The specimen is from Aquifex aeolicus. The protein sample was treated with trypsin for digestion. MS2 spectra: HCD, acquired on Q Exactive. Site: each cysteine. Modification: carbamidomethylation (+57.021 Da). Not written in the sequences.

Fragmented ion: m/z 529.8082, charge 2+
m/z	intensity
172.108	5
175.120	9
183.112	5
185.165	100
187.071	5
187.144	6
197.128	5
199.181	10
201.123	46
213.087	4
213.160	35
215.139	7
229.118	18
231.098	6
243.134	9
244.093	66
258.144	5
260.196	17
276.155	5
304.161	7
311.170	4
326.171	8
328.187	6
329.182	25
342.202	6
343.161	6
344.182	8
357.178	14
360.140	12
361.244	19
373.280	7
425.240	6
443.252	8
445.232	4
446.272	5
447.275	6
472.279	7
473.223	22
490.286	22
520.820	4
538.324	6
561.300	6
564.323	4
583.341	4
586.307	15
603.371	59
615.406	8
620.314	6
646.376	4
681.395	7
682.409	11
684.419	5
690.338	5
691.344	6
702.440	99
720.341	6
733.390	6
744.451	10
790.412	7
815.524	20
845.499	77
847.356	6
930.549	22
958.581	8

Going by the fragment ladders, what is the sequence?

Since the precursor at m/z 529.8082 has charge 2+, its neutral mass is 1057.602 Da.

Take water plus a proton (19.018) as the start and read the y series from the C-terminus:
y2 260.196: +241.178 = maybe K + L/I; order not shown
y3 361.244: +101.048 = T
y4 490.286: +129.042 = E
y5 603.371: +113.085 = L/I
y6 702.440: +99.069 = V
y7 815.524: +113.084 = L/I
y8 930.549: +115.025 = D
The gap from the last y ion to the whole peptide (MH+) is 128.06, which corresponds to maybe Q, or A + G; order not shown

We read the b series from the N-terminus, starting from a proton (1.007):
b(n) 244.093: +243.086 = maybe D + Q, or E + N, or G + W; order not shown
b(n) 357.178: +113.085 = L/I

So far the sequence reads [gap 128.06]DLVLET[gap 241.178], with masses in place of the unread parts. L = Leu or Ile.

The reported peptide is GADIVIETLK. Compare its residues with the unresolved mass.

128.06: GA, 128.059 by calculation
241.178: LK, 241.179 by calculation
The peptide's calculated mass is 1057.602 Da.

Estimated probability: 99%
Ions assigned:
mz,ion
702.44,y6
244.09,b3
603.37,y5
329.18,a4
930.55,y8
490.29,y4
815.52,y7
361.24,y3
260.20,y2
357.18,b4
443.25,int VIET
326.17,int IET-H2O
344.18,int IET
472.28,y4-H2O
342.20,int VIE
328.19,int DIV